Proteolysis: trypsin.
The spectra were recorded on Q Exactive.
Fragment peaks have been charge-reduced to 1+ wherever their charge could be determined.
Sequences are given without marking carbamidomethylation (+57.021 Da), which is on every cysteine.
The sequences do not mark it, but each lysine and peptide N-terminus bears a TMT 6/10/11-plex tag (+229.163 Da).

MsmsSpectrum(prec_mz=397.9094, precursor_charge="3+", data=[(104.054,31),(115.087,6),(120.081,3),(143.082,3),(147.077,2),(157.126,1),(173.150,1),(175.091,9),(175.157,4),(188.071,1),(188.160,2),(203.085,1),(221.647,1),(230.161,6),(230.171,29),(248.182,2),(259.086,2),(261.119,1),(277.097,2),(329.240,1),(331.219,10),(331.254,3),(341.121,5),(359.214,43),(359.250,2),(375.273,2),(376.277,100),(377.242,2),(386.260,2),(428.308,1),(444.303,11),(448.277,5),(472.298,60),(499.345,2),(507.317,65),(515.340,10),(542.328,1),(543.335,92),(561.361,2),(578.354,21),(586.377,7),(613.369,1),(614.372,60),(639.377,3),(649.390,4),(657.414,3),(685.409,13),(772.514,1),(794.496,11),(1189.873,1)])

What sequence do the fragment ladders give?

The neutral mass is 1190.706 Da for the 3+ precursor at m/z 397.9094.

y ions, from the C-terminus, starting at water plus a proton (19.018):
y1 376.277: +357.259 = K(+229.16)
y2 507.317: +131.040 = M
y3 578.354: +71.037 = A
y4 649.390: +71.036 = A
Subtracting the last y ion from MH+: 542.32 = a stretch that the mass alone does not identify

Series: b; read from: N-terminus; start: a proton (1.007):
b1 359.214: +358.207 = E with the terminal +229.16
b2 472.298: +113.084 = L/I
b3 543.335: +71.037 = A
b4 614.372: +71.037 = A
b5 685.409: +71.037 = A
Step from the final b ion to the whole peptide (MH+ - H2O): 488.29 = tentatively K(+229.16) + M, order unknown

It matches ELAAAMK, which is 1190.710 Da by calculation. The steps do not tell L from I, so the letters chosen there are not shown by the ladders.

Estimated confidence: 0.99
Peak annotations: 104.054 imm(M) | 115.087 internal AA-CO | 143.082 internal AA | 175.091 internal AM-CO | 203.085 internal AM | 230.171 tag ion | 331.219 a1 | 359.214 b1 | 359.250 y1-NH3 | 376.277 y1 | 444.303 a2 | 472.298 b2 | 507.317 y2 | 515.340 a3 | 543.335 b3 | 578.354 y3 | 586.377 a4 | 614.372 b4 | 649.390 y4 | 657.414 a5 | 685.409 b5